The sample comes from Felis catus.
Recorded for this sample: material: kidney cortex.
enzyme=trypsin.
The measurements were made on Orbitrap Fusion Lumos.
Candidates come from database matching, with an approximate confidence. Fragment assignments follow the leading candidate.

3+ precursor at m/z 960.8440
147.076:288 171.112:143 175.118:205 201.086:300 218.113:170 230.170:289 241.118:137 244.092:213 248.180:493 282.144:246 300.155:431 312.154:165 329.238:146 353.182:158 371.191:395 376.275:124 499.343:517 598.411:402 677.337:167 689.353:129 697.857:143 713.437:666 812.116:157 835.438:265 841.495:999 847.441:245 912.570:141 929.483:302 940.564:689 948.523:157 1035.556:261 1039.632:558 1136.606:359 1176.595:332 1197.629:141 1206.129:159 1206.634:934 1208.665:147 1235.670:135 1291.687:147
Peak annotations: 175.118 = y1 +R, 835.438 = y7, 948.523 = y8 +L, 1035.556 = y9 +S, 1136.606 = y10 +T, 1235.670 = y11 +V, 1206.129 = y22 2+, 201.086 = b2 +EA, 300.155 = b3 +V, 371.191 = b4 +A, 1197.629 = y22-NH3 2+, 282.144 = b3-H2O, 353.182 = b4-H2O, 1206.634 = b24-H2O 2+, 677.337 = internal PNRPPD
Top hit: EAVAVPNRPPDAVLTDVTSLNQAALYR [0.90]
PTMs: none; Elemental formula: C126H206N36O41; Theoretical neutral mass: 2879.5141 Da; Protein match: Hydroxysteroid 17-beta dehydrogenase 4 (HSD17B4, A0ABI7YI61); Location: 509-535; Observed mass: 2879.510 Da; Order not fixed by the main ion series: E1-A2, P6-D16, N21-Y26